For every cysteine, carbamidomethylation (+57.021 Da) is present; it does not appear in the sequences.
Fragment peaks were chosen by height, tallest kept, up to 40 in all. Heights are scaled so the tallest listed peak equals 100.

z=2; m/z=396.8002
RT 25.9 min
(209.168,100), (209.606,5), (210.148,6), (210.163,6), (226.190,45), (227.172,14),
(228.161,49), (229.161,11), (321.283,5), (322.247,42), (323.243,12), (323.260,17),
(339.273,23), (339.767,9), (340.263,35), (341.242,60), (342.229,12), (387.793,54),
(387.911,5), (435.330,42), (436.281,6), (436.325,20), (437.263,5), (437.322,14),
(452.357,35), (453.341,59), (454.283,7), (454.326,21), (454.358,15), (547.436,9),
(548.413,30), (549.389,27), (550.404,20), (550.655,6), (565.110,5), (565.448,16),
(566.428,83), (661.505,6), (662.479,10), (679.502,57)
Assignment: no reliable match
Precursor neutral mass: 791.586 Da

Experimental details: Digestion: trypsin.